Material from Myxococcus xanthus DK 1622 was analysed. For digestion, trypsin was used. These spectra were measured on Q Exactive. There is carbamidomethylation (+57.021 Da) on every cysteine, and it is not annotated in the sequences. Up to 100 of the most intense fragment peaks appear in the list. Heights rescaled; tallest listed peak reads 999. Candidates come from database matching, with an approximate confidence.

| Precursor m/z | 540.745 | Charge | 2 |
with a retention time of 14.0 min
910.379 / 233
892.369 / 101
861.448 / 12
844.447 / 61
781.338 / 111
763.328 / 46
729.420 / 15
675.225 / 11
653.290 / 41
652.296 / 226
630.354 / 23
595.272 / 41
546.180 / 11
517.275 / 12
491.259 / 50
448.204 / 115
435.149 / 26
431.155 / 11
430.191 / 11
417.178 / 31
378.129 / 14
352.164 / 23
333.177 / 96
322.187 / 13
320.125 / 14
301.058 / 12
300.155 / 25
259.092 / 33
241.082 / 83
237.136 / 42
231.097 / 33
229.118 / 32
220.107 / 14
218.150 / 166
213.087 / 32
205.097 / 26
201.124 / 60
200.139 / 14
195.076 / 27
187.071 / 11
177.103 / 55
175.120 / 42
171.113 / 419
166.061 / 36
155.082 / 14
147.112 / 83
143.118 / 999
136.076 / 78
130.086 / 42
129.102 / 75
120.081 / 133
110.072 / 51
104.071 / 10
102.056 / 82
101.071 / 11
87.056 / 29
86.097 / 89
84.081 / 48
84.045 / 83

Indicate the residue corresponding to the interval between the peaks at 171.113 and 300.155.
The residue mass of glutamate (E) is 129.043, which matches the gap of 129.042.

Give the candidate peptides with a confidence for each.
AVEEGFDDAK - 99%

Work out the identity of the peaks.
- y1+, 147.11
- y2+, 218.15
- y3+, 333.18
- y4+, 448.20
- y5+, 595.27
- y6+, 652.30
- y7+, 781.34
- y8+, 910.38
- b2+, 171.11
- b3+, 300.16
- y1-H2O+, 129.10
- y1-NH3+, 130.09
- y2-H2O+, 200.14
- y2-NH3+, 201.12
- y4-H2O+, 430.19
- y7-H2O+, 763.33
- y8-H2O+, 892.37
- a2+, 143.12
- int GF-CO, 177.10
- int EG, 187.07
- int GF, 205.10
- int VE, 229.12
- int EE-CO, 231.10
- int EE-H2O, 241.08
- int EE, 259.09
- int GFD, 320.13
- int FDD, 378.13
- int GFDD, 435.15
- immonium E-H2O, 84.05
- immonium K-NH3, 84.08
- immonium E, 102.06
- immonium F, 120.08

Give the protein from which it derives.
Uncharacterized protein (MXAN_5404, Q1D1C2), residues 179 to 188.

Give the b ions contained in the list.
b2 and b3.

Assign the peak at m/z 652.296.
That peak, m/z 652.296, is y6+: the last 6 residues (GFDDAK), charge 1+.

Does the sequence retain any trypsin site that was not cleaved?
It has none.